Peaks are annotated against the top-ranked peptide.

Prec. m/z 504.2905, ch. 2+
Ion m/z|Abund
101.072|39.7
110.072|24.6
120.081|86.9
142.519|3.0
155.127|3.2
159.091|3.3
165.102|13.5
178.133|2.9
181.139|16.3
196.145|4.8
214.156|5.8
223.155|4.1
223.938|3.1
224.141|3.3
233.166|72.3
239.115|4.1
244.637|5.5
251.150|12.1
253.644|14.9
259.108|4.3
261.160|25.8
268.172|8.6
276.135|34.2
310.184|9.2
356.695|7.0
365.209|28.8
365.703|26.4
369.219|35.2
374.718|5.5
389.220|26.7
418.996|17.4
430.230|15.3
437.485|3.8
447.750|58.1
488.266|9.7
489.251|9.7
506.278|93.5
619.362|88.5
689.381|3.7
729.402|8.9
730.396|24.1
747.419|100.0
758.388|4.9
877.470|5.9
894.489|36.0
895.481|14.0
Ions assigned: Imm-Q at 101.072 | Imm-H at 110.072 | Imm-F at 120.081 | y1 at 181.139 | int. IH-CO at 223.155 | a2 at 233.166 | int. HT at 239.115 | y4-H2O++ at 244.637 | int. IH at 251.150 | y4++ at 253.644 | b2 at 261.160 | y2 at 268.172 | int. FQ at 276.135 | y5++ at 310.184 | y6-H2O++ at 365.209 | y6-NH3++ at 365.703 | y3 at 369.219 | b3 at 389.220 | y7++ at 447.750 | y4-H2O at 488.266 | y4-NH3 at 489.251 | y4 at 506.278 | y5 at 619.362 | y6-NH3 at 730.396 | y6 at 747.419 | y7-NH3 at 877.470 | y7 at 894.489
Shortlist:
#1 IFQIHTSR(+6.02): near certain, 99%
Formula: C39[13C]6H72N14O12 | Calculated monoisotopic mass: 1006.5655 Da | Intensity explained: 88% | Bonds covered: 7 of 7 | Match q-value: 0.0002 | Protein match: 26S proteasome regulatory subunit 4 (PSMC1, P62191) | Residues: 364-371 | Taxon: Homo sapiens | Order not fixed by the main ion series: none

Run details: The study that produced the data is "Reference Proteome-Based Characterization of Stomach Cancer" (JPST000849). Sample from Homo sapiens. The sample: strain: SNU-1; material: cells; health: stomach cancer; fraction: fraction 7. Cleaved with trypsin. These are HCD spectra acquired on Q Exactive.